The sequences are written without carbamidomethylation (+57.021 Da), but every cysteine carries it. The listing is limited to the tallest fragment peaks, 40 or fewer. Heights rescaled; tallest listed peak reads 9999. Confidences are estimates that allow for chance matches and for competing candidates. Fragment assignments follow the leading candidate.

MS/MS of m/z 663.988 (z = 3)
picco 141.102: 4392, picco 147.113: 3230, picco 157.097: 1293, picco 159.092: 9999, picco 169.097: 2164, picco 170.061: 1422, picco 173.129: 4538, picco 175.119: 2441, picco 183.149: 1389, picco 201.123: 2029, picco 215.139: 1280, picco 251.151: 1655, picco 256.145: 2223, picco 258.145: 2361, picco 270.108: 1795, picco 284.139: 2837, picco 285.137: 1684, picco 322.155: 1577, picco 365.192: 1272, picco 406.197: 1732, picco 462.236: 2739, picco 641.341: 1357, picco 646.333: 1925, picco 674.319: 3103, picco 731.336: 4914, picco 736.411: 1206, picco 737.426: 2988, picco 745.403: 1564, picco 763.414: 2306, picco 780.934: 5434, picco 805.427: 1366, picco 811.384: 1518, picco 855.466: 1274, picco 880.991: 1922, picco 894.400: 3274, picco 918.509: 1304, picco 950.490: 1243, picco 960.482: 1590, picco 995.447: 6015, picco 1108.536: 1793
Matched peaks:
a2 141.102
y1 147.113
immonium W 159.092
b2 169.097
internal-IT 215.139
internal-HI 251.151
internal-PW-CO 256.145
y2-H2O 258.145
internal-GPD 270.108
internal-PW 284.139
internal-LNH 365.192
y3 462.236
y5 674.319
y6 731.336
internal-PWYLNH 811.384
y7 894.400
y8 995.447
y9 1108.536
Hits:
1) APWYLNHITYGPDWEK [very high]
Calculated monoisotopic mass: 1988.9421 Da
Backbone bonds with an ion: 8 of 15
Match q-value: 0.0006
Protein: Beta-hexosaminidase (HEXA, A0A5F5PPC4)
Position in protein: 418-433
Protein's organism: Equus caballus
Measured neutral mass: 1988.942 Da

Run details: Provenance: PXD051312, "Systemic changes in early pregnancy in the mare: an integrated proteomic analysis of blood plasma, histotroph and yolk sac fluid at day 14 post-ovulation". Sample origin: Equus caballus. Digestion was done with trypsin. Fragmentation was done with HCD.